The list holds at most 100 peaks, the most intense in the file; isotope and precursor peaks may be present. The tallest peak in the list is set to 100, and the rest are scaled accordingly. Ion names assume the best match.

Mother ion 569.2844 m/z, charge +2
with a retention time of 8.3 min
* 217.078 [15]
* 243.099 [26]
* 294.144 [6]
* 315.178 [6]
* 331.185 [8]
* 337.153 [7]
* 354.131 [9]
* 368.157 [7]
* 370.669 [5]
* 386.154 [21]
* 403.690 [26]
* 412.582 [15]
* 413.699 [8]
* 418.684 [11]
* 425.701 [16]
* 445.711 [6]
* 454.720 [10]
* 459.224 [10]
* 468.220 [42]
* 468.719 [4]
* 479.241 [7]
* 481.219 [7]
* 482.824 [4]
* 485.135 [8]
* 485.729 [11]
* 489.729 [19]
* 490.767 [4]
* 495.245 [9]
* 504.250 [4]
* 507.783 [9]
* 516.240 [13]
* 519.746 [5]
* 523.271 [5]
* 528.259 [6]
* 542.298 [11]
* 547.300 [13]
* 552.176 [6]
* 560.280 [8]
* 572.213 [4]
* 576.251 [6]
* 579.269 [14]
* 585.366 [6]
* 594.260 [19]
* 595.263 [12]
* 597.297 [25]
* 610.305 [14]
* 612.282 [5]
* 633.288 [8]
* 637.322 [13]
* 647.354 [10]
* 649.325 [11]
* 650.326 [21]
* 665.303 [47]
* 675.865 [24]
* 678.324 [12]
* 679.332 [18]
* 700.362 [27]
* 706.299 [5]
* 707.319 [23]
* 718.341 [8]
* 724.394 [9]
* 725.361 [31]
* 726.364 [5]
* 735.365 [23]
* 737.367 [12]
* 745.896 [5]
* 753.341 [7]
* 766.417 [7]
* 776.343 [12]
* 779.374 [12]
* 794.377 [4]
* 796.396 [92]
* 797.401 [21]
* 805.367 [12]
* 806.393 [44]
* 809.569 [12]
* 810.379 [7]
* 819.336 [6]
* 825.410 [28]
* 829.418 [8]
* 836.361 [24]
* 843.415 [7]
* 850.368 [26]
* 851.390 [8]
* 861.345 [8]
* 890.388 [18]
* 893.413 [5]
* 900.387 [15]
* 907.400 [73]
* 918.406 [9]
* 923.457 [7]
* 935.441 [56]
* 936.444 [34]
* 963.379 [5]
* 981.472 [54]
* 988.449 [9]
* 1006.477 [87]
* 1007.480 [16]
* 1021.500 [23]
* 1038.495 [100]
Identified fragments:
ion	m/z
y6	597.297
y8 +GA	725.361
y9 +A	796.396
y11 +GQ	981.472
y12 +G	1038.495
y12²⁺	519.746
b8	678.324
b9 +G	735.365
b10 +A	806.393
b11 +E	935.441
b11²⁺	468.220
b12 +A	1006.477
y7-H2O	650.326
b7-H2O	523.271
b9-NH3	718.341
b11-NH3	918.406
b11-H2O²⁺	459.224
b12-H2O	988.449
precursor-H2O²⁺	560.280
b11²⁺ 13C	468.719
y8 13C	726.364
y9 13C	797.401
b11 13C	936.444
b12 13C	1007.480
Proposed sequence: VGGQAGAHGAEAL (almost certain)
Modified residues: none; Theoretical neutral mass: 1136.5574 Da; Precursor neutral mass: 1136.554 Da; Specificity: one end was not made by the enzyme; Order taken from the database: G3-Q4, G6-A7

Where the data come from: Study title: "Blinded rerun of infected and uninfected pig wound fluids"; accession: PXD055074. Organism(s): Sus scrofa domesticus. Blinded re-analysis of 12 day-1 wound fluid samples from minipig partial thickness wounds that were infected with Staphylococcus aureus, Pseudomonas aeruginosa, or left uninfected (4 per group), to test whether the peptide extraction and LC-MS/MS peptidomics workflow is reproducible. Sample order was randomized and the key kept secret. Recorded for this sample: material: wound fluid from dressing; time: 24 hours post infection (day 1); extract: endogenous peptides (30 kDa filtrate). Proteins were digested with trypsin. Measurements were performed with timsTOF HT as the instrument.